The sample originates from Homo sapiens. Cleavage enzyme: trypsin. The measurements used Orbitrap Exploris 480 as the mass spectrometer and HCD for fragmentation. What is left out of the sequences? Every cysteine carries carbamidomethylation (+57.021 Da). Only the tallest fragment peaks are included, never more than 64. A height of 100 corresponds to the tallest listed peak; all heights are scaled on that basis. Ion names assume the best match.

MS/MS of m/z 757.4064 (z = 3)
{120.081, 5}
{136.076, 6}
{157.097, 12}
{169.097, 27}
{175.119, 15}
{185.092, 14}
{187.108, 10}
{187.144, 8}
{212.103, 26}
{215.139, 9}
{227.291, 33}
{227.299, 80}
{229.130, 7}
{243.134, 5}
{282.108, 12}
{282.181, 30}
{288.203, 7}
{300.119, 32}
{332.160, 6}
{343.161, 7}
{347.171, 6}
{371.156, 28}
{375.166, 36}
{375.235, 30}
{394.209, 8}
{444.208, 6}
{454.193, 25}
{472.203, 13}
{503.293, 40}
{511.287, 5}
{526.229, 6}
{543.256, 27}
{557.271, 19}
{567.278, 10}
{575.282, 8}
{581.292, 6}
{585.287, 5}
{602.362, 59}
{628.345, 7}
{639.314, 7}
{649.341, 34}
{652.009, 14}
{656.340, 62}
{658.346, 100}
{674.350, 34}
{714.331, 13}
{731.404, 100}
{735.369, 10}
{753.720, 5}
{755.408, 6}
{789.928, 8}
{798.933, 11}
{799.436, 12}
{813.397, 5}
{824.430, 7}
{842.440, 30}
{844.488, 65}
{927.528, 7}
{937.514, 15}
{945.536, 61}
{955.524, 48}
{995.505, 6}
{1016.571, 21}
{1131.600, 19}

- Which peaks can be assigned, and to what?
  136.076 Imm-Y | 157.097 internal-PS-28 | 169.097 b2-18 | 175.119 y1 | 185.092 internal-PS | 187.108 b2 | 187.144 internal-TL-28 | 212.103 internal-PN | 215.139 internal-TL | 243.134 internal-LE | 282.108 internal-PSD-18 | 282.181 b3-18 | 288.203 y2 | 300.119 internal-PSD | 332.160 internal-YPA | 371.156 internal-PSDA | 375.166 internal-PNY | 375.235 y3 | 444.208 internal-EVQS | 472.203 internal-PSDAT | 503.293 y4 | 511.287 b5 | 543.256 internal-PNYPA | 581.292 internal-PAIPSD | 585.287 internal-PSDATL | 602.362 y5 | 649.341 y12-18^2 | 656.340 b6-18 | 658.346 y12^2 | 674.350 b6 | 731.404 y6 | 789.928 y15-18^2 | 798.933 y15^2 | 799.436 y15^2 13C | 824.430 b8-18 | 842.440 b8 | 844.488 y7 | 927.528 y8-18 | 937.514 b9-18 | 945.536 y8 | 955.524 b9 | 1016.571 y9 | 1131.600 y10

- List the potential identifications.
  VSLPNYPAIPSDATLEVQSLR (very high)

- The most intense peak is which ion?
  The ion at m/z 731.404 is y6, corresponding to the last 6 residues (EVQSLR), charge 1+.

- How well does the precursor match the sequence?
  With a calculated m/z of 757.4057, the error comes to +0.9 ppm.

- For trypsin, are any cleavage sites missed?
  None were missed.